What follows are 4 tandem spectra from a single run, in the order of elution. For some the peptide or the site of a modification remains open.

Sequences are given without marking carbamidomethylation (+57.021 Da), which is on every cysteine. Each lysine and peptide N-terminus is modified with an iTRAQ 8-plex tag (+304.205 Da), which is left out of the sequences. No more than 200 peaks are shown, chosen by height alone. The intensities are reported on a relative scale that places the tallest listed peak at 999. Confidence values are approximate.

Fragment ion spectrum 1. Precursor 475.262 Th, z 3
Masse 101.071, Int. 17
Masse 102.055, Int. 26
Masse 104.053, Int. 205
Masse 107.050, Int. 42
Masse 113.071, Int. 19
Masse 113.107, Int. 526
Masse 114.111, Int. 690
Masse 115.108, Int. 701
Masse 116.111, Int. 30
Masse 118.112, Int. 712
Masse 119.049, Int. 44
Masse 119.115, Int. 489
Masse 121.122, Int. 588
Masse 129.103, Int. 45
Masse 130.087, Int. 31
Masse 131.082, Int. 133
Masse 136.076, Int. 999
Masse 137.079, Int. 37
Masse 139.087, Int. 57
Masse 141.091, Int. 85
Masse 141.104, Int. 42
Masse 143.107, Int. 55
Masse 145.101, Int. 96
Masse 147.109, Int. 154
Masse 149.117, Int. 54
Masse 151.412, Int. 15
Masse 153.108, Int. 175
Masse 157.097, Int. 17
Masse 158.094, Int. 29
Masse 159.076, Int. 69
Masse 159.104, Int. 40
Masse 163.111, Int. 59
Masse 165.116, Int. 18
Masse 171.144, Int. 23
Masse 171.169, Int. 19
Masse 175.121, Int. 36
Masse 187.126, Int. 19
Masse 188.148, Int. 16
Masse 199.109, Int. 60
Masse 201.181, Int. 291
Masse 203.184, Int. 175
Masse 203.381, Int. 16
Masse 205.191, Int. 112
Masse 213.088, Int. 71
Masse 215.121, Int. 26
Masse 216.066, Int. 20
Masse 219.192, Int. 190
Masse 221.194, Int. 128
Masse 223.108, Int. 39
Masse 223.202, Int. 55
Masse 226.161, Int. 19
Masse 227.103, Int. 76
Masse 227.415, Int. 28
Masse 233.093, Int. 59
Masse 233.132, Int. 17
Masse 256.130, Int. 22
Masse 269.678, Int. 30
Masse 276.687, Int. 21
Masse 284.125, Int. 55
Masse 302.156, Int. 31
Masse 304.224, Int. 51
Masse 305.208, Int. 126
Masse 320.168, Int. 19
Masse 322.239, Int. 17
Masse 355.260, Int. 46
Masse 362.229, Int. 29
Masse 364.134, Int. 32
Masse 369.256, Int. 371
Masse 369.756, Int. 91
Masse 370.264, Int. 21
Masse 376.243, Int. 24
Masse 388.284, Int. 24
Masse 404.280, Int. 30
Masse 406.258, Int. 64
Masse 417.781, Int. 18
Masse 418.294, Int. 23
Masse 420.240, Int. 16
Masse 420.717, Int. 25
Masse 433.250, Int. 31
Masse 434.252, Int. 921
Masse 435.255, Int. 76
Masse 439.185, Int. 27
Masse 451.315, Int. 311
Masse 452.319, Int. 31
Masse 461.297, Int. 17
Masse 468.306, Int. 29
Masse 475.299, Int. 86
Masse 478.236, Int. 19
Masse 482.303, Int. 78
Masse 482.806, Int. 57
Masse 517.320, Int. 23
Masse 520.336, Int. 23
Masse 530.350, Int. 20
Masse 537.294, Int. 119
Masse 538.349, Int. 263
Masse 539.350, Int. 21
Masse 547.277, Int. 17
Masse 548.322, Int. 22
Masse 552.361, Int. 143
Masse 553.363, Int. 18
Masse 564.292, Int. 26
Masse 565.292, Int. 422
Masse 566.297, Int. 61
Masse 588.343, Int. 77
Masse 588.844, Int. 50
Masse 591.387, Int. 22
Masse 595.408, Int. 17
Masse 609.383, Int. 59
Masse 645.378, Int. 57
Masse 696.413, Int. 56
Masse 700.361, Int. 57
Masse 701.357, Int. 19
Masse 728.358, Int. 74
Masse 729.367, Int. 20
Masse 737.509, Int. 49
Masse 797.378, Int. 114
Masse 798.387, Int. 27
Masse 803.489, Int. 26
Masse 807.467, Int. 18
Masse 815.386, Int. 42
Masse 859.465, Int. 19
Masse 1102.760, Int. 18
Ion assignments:
451.315 y1
226.161 y1 2+
538.349 y2
269.678 y2 2+
609.383 y3
696.413 y4
434.252 b1
565.292 b2
728.358 b3
815.386 b4
520.336 y2-H2O
547.277 b2-H2O
797.378 b4-H2O
406.258 a1
537.294 a2
700.361 a3
131.082 int(SA-CO)
159.076 int(SA)
102.055 imm E
104.053 imm M
136.076 imm Y
305.208 intact tag
113.107 tag reporter
114.111 tag reporter
115.108 tag reporter
116.111 tag reporter
118.112 tag reporter
119.115 tag reporter
121.122 tag reporter
137.079 imm Y iso1
435.255 b1 iso1
452.319 y1 iso1
539.350 y2 iso1
566.297 b2 iso1
729.367 b3 iso1
798.387 b4-H2O iso1
Call: EMYSASK, 80%

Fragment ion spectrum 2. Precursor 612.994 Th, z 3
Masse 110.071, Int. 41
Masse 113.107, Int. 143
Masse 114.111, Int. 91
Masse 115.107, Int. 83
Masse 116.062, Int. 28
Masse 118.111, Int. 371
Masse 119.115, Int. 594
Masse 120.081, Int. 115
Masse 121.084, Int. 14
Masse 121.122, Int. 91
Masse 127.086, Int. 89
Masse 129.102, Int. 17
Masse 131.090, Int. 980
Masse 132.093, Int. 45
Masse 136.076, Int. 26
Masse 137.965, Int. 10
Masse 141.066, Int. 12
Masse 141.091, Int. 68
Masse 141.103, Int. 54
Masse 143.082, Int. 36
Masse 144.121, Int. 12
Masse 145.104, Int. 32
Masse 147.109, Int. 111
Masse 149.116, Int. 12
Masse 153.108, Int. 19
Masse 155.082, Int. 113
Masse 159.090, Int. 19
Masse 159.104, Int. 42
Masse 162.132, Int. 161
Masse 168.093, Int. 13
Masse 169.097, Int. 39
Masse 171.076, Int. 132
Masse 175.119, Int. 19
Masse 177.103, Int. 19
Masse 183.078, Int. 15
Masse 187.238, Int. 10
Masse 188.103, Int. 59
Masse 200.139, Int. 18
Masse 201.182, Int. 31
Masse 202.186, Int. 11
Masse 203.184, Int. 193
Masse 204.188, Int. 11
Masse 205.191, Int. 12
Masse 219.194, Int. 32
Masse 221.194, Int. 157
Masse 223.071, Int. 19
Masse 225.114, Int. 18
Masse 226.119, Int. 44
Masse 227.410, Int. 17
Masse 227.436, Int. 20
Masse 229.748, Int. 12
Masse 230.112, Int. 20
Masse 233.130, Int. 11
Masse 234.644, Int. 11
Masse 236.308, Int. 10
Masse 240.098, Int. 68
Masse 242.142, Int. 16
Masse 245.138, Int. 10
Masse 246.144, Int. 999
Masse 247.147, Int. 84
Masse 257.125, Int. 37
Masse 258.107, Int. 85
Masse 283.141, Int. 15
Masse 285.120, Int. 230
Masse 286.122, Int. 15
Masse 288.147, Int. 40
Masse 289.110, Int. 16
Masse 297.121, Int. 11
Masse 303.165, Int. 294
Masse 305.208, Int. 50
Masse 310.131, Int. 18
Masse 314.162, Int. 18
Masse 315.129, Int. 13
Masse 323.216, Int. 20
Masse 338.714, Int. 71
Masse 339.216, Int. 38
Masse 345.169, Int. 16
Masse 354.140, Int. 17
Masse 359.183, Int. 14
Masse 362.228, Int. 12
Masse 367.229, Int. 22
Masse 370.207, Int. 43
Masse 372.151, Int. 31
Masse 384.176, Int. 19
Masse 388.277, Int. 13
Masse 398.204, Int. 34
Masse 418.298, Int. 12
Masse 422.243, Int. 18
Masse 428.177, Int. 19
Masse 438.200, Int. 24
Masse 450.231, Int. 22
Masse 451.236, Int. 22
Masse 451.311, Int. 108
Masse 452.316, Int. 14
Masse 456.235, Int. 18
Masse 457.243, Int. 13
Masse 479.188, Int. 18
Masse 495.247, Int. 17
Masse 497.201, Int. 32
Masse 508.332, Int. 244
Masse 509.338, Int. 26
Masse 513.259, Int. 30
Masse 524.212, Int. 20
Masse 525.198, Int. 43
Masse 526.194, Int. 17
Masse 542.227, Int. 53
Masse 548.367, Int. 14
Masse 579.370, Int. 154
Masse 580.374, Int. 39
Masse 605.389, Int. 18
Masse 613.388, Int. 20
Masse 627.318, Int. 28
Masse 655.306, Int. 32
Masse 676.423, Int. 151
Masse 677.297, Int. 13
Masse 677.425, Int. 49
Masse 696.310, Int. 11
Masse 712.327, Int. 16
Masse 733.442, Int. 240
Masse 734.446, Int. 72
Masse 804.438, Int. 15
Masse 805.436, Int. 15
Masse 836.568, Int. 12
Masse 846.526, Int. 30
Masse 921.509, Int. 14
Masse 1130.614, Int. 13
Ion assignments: -
Call: no confident match

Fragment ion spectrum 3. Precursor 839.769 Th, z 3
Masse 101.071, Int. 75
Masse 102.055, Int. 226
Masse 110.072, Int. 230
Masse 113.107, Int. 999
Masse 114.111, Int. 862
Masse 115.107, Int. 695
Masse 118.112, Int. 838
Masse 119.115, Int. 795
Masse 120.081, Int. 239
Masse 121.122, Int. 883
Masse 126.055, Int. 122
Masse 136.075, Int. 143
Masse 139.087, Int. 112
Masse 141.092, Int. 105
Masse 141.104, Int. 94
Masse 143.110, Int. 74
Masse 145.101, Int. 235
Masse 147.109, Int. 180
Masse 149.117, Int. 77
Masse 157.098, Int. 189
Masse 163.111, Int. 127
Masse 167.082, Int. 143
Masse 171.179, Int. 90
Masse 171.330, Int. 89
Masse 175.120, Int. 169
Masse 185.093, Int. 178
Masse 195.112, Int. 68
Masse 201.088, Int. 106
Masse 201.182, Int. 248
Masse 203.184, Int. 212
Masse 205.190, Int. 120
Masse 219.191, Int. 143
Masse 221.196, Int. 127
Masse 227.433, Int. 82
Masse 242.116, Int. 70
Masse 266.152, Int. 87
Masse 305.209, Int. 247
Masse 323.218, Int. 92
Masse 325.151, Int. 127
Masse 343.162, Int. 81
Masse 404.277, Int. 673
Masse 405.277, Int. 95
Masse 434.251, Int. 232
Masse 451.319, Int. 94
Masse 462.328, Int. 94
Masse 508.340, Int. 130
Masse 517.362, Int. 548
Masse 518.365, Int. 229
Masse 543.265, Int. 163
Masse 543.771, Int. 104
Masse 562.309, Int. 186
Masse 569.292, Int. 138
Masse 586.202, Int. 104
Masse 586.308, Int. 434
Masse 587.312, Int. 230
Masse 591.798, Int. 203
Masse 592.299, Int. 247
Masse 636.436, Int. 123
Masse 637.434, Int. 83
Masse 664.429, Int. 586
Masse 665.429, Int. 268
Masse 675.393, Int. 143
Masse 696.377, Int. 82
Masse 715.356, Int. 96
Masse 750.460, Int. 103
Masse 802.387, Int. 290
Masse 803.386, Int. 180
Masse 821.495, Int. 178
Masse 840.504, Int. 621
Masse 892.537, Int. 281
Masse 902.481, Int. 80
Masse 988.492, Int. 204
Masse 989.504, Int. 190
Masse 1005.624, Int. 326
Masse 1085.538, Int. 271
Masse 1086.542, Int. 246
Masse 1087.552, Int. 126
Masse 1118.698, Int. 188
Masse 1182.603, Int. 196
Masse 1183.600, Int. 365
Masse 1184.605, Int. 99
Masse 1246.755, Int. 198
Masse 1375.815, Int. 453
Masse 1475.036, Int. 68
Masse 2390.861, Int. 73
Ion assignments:
175.120 y1
586.308 y5
715.356 y6
802.387 y7
988.492 y9
1085.538 y10
543.265 y10 2+
1182.603 y11
591.798 y11 2+
404.277 b1
517.362 b2
664.429 b3
569.292 y5-NH3
636.436 a3
343.162 int(PSGT)
102.055 imm E
113.107 tag reporter
114.111 tag reporter
115.107 tag reporter
118.112 tag reporter
119.115 tag reporter
121.122 tag reporter
405.277 b1 iso1
518.365 b2 iso1
543.771 y10 2+ iso1
587.312 y5 iso1
592.299 y11 2+ iso1
637.434 a3 iso1
665.429 b3 iso1
803.386 y7 iso1
989.504 y9 iso1
1086.542 y10 iso1
1087.552 y10 iso2
Call: VLFPSGTEAEPPSVSEPGAWR, 98%

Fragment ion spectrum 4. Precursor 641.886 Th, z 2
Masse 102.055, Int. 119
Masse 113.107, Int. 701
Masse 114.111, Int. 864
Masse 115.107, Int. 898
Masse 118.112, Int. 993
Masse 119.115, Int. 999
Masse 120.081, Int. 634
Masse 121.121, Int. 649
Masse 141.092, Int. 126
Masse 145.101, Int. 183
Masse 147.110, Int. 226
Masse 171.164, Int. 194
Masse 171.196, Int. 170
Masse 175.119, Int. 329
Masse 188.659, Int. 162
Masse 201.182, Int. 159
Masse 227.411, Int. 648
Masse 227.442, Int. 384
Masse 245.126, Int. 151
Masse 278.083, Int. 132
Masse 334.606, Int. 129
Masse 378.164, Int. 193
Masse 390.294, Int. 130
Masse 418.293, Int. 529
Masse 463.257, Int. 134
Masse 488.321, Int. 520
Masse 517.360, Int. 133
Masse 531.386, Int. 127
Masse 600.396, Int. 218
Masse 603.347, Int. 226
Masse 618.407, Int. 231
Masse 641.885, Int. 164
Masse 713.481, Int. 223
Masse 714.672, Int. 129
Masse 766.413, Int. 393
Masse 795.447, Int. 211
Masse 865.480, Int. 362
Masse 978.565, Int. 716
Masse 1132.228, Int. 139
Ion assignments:
175.119 y1
488.321 y4
603.347 y5
766.413 y6
865.480 y7
418.293 b1
517.360 b2
795.447 b4
245.126 y2-NH3
641.885 parent 2+
378.164 int(VYD)
113.107 tag reporter
114.111 tag reporter
115.107 tag reporter
118.112 tag reporter
119.115 tag reporter
121.121 tag reporter
Call: IVYDLISR, 85%

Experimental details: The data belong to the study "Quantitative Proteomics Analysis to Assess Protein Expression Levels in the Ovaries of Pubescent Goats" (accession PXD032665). Sample source (organism): Capra hircus. Cleavage enzyme: trypsin. Analysis was carried out on Q Exactive HF.